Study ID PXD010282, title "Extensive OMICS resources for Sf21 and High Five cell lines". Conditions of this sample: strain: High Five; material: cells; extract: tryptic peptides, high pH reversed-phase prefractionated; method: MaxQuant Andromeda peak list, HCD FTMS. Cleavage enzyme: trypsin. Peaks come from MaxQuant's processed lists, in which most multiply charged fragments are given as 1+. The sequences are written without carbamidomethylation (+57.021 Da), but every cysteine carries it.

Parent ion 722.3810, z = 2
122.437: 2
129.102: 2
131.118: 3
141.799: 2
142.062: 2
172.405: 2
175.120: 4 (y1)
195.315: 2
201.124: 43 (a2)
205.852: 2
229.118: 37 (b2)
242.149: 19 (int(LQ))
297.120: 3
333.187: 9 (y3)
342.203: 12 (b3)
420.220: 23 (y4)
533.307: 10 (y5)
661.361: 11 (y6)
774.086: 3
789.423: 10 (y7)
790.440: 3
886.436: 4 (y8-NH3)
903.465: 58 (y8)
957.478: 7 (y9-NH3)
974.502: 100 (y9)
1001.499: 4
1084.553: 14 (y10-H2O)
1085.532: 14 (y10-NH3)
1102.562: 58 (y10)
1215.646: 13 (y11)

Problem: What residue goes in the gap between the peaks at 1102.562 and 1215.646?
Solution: The residue mass of leucine or isoleucine (L/I) is 113.084, which matches the gap of 113.084.

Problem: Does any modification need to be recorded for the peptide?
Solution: No modification to report.

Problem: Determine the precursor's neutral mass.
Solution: 1442.747 Da, obtained as 2 × (m/z − 1.00728).

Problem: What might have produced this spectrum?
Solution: DILQANQQLSSAR
Probability: 99%

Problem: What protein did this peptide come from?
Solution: SFRICE_005843 (SFRICE_005843, A0A2H1W1N7, Spodoptera frugiperda), residues 734 to 746; number of other genes with the same peptide: 2.

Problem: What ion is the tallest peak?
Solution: That's y9 at m/z 974.502, in other words the last 9 residues (ANQQLSSAR), charge 1+.

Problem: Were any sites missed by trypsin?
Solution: Count: 0.